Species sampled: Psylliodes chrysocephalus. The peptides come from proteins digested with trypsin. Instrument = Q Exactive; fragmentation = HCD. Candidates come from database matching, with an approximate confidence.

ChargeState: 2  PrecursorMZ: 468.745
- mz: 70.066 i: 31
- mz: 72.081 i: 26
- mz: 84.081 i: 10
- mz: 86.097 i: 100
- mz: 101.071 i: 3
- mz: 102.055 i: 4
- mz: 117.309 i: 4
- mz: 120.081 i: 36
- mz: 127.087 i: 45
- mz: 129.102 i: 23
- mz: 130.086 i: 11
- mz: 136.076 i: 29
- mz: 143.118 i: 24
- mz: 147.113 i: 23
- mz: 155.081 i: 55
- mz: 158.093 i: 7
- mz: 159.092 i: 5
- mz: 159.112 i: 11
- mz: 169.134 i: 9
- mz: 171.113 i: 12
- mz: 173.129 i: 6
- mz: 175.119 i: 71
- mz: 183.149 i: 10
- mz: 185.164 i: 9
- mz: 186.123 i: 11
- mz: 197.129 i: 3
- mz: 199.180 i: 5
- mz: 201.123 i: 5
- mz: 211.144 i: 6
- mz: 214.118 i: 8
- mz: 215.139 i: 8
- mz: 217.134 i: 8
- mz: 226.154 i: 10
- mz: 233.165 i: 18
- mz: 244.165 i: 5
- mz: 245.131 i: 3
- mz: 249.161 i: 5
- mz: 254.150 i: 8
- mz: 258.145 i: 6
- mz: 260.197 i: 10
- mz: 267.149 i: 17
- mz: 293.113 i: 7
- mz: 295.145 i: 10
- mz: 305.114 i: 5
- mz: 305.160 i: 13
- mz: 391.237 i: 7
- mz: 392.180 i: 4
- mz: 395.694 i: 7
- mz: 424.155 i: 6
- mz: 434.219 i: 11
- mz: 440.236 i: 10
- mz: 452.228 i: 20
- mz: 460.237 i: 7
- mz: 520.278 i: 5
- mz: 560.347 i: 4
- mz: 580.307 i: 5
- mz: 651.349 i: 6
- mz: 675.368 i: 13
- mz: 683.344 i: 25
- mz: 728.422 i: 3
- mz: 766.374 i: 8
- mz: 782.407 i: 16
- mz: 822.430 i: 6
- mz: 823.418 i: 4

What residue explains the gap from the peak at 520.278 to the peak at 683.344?
The two peaks differ by 163.066; this matches tyrosine (Y), residue mass 163.063.

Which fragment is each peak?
[(147.113, "y1"), (260.197, "y2"), (391.237, "y3"), (520.278, "y4"), (683.344, "y5"), (782.407, "y6"), (440.236, "y7^2+"), (155.081, "b2"), (254.150, "b3"), (129.102, "y1-H2O"), (130.086, "y1-NH3"), (127.087, "a2"), (226.154, "a3"), (460.237, "parent-NH3^2+"), (169.134, "internal-PV-CO"), (197.129, "internal-PV"), (245.131, "internal-MI"), (293.113, "internal-YE"), (392.180, "internal-VYE"), (424.155, "internal-YEM"), (70.066, "imm. P"), (72.081, "imm. V"), (84.081, "imm. K-NH3"), (86.097, "imm. L/I"), (102.055, "imm. E"), (136.076, "imm. Y")]

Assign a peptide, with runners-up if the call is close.
* GPVYEMIK - 0.99

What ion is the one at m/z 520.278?
The identity of the m/z 520.278 peak is y4: the last 4 residues (EMIK), charge 1+.